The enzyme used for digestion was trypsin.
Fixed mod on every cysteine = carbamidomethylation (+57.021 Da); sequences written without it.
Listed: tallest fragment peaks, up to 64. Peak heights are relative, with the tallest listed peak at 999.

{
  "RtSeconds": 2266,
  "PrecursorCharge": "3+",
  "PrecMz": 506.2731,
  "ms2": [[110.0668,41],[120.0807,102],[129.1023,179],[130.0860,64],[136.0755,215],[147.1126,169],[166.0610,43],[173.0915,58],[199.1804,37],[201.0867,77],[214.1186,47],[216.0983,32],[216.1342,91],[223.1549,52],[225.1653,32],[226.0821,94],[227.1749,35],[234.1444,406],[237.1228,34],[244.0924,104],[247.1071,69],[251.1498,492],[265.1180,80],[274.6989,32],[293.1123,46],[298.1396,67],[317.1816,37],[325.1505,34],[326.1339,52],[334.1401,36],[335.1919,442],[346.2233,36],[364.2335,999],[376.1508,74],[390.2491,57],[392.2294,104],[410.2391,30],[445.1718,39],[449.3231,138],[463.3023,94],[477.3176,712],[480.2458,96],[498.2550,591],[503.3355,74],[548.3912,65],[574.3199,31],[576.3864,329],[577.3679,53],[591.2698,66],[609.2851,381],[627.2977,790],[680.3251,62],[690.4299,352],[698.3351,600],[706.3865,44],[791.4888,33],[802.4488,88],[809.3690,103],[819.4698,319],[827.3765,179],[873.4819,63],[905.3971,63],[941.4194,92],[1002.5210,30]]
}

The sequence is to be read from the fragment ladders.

Precursor (3+) at m/z 506.2731: neutral mass 1515.797 Da.

The y series is read from the C-terminus and starts from water plus a proton (19.018):
y1 147.1126: +128.0948 = K
y2 234.1444: +87.0318 = S
y3 335.1919: +101.0475 = T
y4 498.2550: +163.0631 = Y
y5 627.2977: +129.0427 = E
y6 698.3351: +71.0374 = A
y7 827.3765: +129.0414 = E
y8 941.4194: +114.0429 = N
Gap between the last y ion and the whole peptide (MH+): 575.39 = residues not identified by this step

Start at 1.007 (a proton) and follow the b series from the N-terminus:
b2 251.1498: +250.1425 = a gap, perhaps H + L/I
b3 364.2335: +113.0837 = L/I
b4 477.3176: +113.0841 = L/I
b5 576.3864: +99.0688 = V
b6 690.4299: +114.0435 = N
b7 819.4698: +129.0399 = E

These steps get as far as [250.1425]LLVNEAEYTSK, leaving the gaps open. L = Leu or Ile.

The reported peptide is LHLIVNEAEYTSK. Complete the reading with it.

250.1425: LH, 250.143 by calculation
Total: 1515.793 Da calculated, 1515.797 Da from the precursor.

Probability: 99%
Peak labels: 129.1023 -> y1-H2O, 130.0860 -> y1-NH3, 136.0755 -> imm. Y, 147.1126 -> y1, 173.0915 -> internal-EA-CO, 199.1804 -> internal-LI-CO, 201.0867 -> internal-EA, 214.1186 -> internal-VN, 216.0983 -> internal-NE-CO, 216.1342 -> y2-H2O, 223.1549 -> a2, 226.0821 -> internal-NE-H2O, 227.1749 -> internal-LI, 234.1444 -> y2, 237.1228 -> internal-YT-CO, 244.0924 -> internal-NE, 247.1071 -> internal-YT-H2O, 251.1498 -> b2, 265.1180 -> internal-YT, 293.1123 -> internal-EY, 317.1816 -> y3-H2O, 335.1919 -> y3, 346.2233 -> b3-H2O, 364.2335 -> b3, 410.2391 -> b7 2+, 449.3231 -> a4, 463.3023 -> internal-HLIV, 477.3176 -> b4, 480.2458 -> y4-H2O, 498.2550 -> y4, 548.3912 -> a5, 576.3864 -> b5, 609.2851 -> y5-H2O, 627.2977 -> y5, 680.3251 -> y6-H2O, 690.4299 -> b6, 698.3351 -> y6, 802.4488 -> b7-NH3, 809.3690 -> y7-H2O, 819.4698 -> b7, 827.3765 -> y7, 873.4819 -> b8-NH3, 941.4194 -> y8, 1002.5210 -> b9-NH3